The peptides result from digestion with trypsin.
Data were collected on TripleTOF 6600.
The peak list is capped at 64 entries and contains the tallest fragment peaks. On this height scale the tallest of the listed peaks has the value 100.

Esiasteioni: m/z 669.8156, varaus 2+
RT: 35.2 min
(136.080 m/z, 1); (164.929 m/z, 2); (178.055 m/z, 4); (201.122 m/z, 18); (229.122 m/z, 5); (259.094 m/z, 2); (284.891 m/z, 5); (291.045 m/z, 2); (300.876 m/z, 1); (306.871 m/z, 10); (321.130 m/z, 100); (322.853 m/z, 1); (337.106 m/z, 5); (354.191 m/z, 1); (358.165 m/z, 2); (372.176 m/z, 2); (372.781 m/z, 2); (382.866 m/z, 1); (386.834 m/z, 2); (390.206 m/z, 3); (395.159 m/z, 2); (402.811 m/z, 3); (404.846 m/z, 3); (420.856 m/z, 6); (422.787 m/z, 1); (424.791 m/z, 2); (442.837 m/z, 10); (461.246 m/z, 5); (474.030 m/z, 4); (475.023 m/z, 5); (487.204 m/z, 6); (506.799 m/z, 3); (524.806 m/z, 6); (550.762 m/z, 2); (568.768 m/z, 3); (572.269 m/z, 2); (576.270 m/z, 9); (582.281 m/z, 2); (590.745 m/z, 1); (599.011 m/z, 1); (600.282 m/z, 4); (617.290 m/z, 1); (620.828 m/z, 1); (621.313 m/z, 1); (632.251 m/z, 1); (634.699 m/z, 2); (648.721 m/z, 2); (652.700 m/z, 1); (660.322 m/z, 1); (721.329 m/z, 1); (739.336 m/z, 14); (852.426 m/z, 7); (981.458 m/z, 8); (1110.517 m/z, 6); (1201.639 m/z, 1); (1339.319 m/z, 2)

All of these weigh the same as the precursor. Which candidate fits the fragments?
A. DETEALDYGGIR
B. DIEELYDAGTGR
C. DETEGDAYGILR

B (DIEELYDAGTGR). How many b and y ions match? 0 for A, 11 for B and 0 for C.

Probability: 99%
Fragment annotation: a2 = 201.122, b2 = 229.122, b3 = 358.165, int IEE = 372.176, y4 = 390.206, y5 = 461.246, b4 = 487.204, y6 = 576.270, b5-H2O = 582.281, b5 = 600.282, y7-H2O = 721.329, y7 = 739.336, y8 = 852.426, y9 = 981.458, y10 = 1110.517